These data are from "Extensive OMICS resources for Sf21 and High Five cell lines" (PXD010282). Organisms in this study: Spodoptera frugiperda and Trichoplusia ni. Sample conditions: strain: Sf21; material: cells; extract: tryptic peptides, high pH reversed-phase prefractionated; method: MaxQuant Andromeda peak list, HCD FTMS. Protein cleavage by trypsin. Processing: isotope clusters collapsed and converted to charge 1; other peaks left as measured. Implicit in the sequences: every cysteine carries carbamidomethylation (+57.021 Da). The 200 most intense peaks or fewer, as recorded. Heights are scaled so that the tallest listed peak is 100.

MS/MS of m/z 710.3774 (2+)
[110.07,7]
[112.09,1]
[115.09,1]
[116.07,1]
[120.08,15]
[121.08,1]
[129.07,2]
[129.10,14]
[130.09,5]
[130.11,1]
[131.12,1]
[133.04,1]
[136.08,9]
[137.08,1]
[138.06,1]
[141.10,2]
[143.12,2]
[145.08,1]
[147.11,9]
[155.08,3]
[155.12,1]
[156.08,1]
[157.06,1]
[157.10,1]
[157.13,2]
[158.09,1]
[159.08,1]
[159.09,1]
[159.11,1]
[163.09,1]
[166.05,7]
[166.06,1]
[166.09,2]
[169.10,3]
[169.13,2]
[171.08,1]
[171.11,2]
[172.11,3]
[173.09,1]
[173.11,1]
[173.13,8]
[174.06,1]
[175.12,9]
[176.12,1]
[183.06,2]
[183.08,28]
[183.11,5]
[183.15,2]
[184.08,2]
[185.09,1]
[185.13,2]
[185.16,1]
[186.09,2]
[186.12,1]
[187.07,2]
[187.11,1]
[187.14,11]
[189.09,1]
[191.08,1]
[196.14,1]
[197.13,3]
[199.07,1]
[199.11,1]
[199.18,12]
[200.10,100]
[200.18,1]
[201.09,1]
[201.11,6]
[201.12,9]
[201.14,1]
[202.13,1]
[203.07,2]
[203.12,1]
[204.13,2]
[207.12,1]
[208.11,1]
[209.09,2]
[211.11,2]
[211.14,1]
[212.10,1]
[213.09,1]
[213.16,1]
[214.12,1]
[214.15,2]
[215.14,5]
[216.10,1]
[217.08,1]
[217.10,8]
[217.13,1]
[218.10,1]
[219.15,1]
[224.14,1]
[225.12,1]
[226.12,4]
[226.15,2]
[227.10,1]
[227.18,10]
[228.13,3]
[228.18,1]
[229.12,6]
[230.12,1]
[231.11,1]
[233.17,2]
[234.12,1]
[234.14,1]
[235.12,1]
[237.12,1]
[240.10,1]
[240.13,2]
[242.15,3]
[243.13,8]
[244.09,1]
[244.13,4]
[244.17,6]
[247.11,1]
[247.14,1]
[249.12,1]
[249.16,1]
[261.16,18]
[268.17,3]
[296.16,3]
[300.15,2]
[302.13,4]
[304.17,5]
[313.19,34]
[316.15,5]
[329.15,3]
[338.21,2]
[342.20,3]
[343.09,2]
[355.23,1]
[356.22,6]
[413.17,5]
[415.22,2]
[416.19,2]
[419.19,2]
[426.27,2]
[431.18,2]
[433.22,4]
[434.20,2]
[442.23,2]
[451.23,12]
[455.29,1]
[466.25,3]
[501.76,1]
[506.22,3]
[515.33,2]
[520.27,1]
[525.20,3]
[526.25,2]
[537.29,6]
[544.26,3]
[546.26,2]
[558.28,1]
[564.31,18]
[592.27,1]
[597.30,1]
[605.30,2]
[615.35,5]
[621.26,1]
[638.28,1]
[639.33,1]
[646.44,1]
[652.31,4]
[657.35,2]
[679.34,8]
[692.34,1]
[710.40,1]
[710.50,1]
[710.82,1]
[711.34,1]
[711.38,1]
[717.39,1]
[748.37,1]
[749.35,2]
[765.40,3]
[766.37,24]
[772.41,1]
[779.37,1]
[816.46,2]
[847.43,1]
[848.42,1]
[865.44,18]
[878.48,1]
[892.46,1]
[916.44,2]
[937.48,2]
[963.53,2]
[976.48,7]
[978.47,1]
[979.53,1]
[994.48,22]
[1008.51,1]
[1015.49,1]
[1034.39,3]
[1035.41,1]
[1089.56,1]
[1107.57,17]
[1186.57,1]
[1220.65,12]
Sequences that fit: {"AQLLEVSDLW(+3.99)NK": "90%"}
Elemental formula: C63H102N16O21 | Calculated monoisotopic mass: 1418.7405 Da | Explained intensity: 64% | Bonds covered: 10 of 11 | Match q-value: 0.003 | Measured neutral mass: 1418.740 Da | Stretches of unproven order: A1-Q2
Annotation:
m/z 129.10: y1-H2O+
m/z 130.09: y1-NH3+
m/z 130.11: y1-H2O+ iso1
m/z 147.11: y1+
m/z 159.09: immonium W
m/z 159.11: internal VS-CO
m/z 169.10: internal VS-H2O
m/z 172.11: a2+
m/z 173.11: a2+ iso1
m/z 183.08: b2-NH3+
m/z 184.08: b2-NH3+ iso1
m/z 187.11: internal VS
m/z 199.18: internal LL-CO
m/z 200.10: b2+
m/z 200.18: internal LL-CO iso1
m/z 201.11: b2+ iso1
m/z 201.12: internal EV-CO
m/z 202.13: internal EV-CO iso1
m/z 203.07: internal SD
m/z 211.11: internal EV-H2O
m/z 214.15: internal QL-CO
m/z 215.14: internal LE-CO
m/z 225.12: internal LE-H2O
m/z 227.18: internal LL
m/z 228.18: internal LL iso1
m/z 229.12: internal EV
m/z 242.15: internal QL
m/z 243.13: internal LE
m/z 244.13: y2-NH3+
m/z 261.16: y2+
m/z 296.16: b3-NH3+
m/z 302.13: internal VSD
m/z 304.17: internal LW(+3.99)
m/z 313.19: b3+
m/z 316.15: internal EVS
m/z 338.21: internal LLE-H2O
m/z 342.20: internal LEV
m/z 355.23: internal QLL
m/z 356.22: internal LLE
m/z 415.22: internal VSDL
m/z 419.19: internal DLW(+3.99)
m/z 426.27: b4+
m/z 431.18: internal EVSD
m/z 433.22: y3-H2O+
m/z 434.20: y3-NH3+
m/z 451.23: y3+
m/z 455.29: internal LLEV
m/z 506.22: internal SDLW(+3.99)
m/z 564.31: y4+
m/z 679.34: y5+
m/z 748.37: y6-H2O+
m/z 749.35: y6-NH3+
m/z 766.37: y6+
m/z 847.43: y7-H2O+
m/z 848.42: y7-NH3+
m/z 865.44: y7+
m/z 976.48: y8-H2O+
m/z 994.48: y8+
m/z 1089.56: y9-H2O+
m/z 1107.57: y9+
m/z 1220.65: y10+